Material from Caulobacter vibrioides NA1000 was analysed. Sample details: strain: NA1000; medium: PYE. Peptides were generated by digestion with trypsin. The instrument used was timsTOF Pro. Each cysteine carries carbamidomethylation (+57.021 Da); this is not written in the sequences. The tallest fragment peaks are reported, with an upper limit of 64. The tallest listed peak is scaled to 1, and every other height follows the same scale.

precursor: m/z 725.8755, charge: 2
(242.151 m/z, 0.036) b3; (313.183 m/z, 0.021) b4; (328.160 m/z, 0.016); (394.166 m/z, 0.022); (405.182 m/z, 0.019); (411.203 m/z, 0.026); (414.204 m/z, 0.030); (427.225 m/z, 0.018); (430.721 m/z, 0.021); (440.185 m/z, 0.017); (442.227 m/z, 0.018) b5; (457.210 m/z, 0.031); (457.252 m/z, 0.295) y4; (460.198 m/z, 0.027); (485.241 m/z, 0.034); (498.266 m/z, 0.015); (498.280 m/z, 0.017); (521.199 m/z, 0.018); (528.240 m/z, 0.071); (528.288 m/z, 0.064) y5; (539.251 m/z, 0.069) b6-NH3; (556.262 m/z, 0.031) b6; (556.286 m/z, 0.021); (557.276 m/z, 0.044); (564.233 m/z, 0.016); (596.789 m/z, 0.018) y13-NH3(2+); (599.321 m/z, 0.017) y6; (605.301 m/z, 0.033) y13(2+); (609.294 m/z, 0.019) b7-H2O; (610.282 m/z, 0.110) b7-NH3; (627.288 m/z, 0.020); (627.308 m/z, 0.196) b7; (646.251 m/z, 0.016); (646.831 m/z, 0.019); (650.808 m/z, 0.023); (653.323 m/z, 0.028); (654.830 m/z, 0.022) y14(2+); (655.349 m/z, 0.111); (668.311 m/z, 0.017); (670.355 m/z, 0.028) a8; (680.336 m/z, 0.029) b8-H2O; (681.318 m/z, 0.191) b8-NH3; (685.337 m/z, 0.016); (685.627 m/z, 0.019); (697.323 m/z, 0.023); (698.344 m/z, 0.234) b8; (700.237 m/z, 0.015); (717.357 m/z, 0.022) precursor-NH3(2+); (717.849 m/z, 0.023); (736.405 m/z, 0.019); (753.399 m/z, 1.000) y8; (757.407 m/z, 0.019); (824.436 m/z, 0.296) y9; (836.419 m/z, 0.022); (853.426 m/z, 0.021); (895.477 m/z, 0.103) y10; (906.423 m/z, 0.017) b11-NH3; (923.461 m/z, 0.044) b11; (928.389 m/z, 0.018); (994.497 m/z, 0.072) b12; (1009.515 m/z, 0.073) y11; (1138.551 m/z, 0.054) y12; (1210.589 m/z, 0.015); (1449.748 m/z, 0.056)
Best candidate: AAVAENAAPGAAPGQR (confidence 99%)
Mods: none | Monoisotopic mass: 1449.7324 Da | Precursor error: +2.8 ppm | Backbone bonds with an ion: 10 of 15 | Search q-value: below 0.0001 | Protein match: Magnesium transporter MgtE intracellular domain-containing protein (CCNA_02138, A0A0H3C9Y2) | Protein positions: 228-243 | Taxon: Caulobacter vibrioides | Measured neutral mass: 1449.736 Da